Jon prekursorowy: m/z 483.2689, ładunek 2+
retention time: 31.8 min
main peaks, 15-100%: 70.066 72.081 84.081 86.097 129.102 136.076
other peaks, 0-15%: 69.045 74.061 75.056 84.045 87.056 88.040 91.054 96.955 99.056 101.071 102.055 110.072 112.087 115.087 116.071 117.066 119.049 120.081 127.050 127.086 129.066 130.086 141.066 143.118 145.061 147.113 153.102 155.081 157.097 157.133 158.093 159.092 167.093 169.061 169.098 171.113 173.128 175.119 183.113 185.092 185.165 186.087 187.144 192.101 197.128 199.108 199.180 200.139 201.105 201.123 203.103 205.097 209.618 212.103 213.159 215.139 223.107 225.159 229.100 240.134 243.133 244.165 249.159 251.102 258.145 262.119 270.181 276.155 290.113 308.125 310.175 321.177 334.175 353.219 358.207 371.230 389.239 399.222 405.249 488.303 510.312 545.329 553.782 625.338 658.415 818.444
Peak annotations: immonium V 72.081, immonium E-H2O 84.045, immonium K-NH3 84.081, immonium L/I 86.097, immonium E 102.055, a2 117.066, b2-H2O 127.050, y1-H2O 129.102, y1-NH3 130.086, immonium Y 136.076, int LG-CO 143.118, b2 145.061, y1 147.113, int GV 157.097, int LG 171.113, int VI-CO 185.165, int VI 213.159, int IE-CO 215.139, int SY-CO 223.107, int IE 243.133, int SY 251.102, y2-H2O 258.145, int LGV 270.181, y2 276.155, b3-H2O 290.113, b3 308.125, int YLG 334.175, y3-H2O 371.230, y3 389.239, int GVIE 399.222, y4 488.303, y5 545.329, y6 658.415
Proposed peptide: GSYLGVIEK
Confidence: near certain
Could also be: none in contention
PTMs: none
Formula: C44H72N10O14
Error: +0.3 ppm
Bonds covered: 7 of 8
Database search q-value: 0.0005
Observed mass: 964.523 Da
Order not fixed by the main ion series: G1-S2

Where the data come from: Digest: trypsin. Precursors were fragmented using HCD.